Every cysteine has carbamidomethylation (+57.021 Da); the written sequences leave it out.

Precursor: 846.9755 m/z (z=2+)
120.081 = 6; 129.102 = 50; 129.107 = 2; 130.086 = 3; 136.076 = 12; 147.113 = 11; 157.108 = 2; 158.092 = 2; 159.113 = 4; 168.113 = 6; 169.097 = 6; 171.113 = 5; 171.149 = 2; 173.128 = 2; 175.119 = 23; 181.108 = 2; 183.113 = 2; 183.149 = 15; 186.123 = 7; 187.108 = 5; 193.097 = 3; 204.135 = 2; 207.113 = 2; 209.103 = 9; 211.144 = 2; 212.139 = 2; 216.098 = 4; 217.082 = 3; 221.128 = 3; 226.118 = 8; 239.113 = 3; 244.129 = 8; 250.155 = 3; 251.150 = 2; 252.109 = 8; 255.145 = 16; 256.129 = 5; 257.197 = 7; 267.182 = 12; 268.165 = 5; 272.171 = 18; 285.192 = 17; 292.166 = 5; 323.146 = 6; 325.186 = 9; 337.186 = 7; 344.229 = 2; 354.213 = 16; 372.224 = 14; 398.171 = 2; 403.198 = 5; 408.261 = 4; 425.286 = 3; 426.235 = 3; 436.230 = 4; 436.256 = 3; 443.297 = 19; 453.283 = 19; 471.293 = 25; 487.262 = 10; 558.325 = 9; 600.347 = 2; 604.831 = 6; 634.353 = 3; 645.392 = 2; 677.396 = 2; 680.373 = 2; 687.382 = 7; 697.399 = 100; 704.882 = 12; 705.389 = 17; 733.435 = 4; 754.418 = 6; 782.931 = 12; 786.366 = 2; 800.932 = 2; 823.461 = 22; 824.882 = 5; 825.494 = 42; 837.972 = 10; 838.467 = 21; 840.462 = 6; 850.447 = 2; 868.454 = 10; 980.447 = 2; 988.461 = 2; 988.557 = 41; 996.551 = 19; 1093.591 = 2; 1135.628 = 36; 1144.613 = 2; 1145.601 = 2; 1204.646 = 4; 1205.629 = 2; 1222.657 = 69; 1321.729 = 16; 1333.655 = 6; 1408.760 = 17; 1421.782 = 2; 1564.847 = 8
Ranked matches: {"KGVSVSFYKPISQPR": "99%"}
Formula: C78H125N21O21
Error: +0.3 ppm
Bond coverage: 13 of 14
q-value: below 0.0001
Measured neutral mass: 1691.936 Da
Annotation: 120.081 -> immonium F, 136.076 -> immonium Y, 157.108 -> y1-H2O, 158.092 -> y1-NH3, 159.113 -> int. VS-CO, 168.113 -> b2-H2O, 169.097 -> b2-NH3, 175.119 -> y1, 183.149 -> int. PI-CO, 186.123 -> b2, 187.108 -> int. VS, 211.144 -> int. PI, 216.098 -> int. SQ, 226.118 -> int. QP, 244.129 -> int. GVS, 255.145 -> y2-NH3, 257.197 -> a3, 267.182 -> b3-H2O, 268.165 -> b3-NH3, 272.171 -> y2, 285.192 -> b3, 292.166 -> int. YK, 344.229 -> a4, 354.213 -> b4-H2O, 372.224 -> b4, 398.171 -> int. SFY, 426.235 -> int. PISQ, 443.297 -> a5, 453.283 -> b5-H2O, 471.293 -> b5, 487.262 -> y4, 558.325 -> b6, 600.347 -> y5, 677.396 -> a7, 680.373 -> y6-NH3, 687.382 -> b7-H2O, 697.399 -> y6, 704.882 -> y12++, 705.389 -> b7, 754.418 -> y13++, 782.931 -> y14++, 825.494 -> y7, 837.972 -> precursor-H2O++, 838.467 -> precursor-NH3++, 840.462 -> a8, 850.447 -> b8-H2O, 868.454 -> b8, 988.557 -> y8, 996.551 -> b9, 1135.628 -> y9, 1204.646 -> y10-H2O, 1205.629 -> y10-NH3, 1222.657 -> y10, 1321.729 -> y11, 1408.760 -> y12, 1421.782 -> b13, 1564.847 -> y14

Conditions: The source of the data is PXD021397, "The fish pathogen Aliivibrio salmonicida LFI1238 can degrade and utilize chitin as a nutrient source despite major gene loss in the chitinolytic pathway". Sample species: Aliivibrio salmonicida LFI1238. The study tests whether the fish pathogen Aliivibrio salmonicida LFI1238 can degrade and use chitin despite gene decay in its chitinolytic pathway. Proteomics was done on cultures grown on beta-chitin as the sole carbon source, split into supernatant, cell pellet and substrate-bound fractions, to detect the chitinase and lytic polysaccharide monooxygenases. Recorded for this sample: strain: LFI1238; medium: minimal medium with 1% beta-chitin as sole carbon source; time: mid-exponential phase. Proteins were digested with trypsin. Acquisition details: instrument Q Exactive, fragmentation HCD.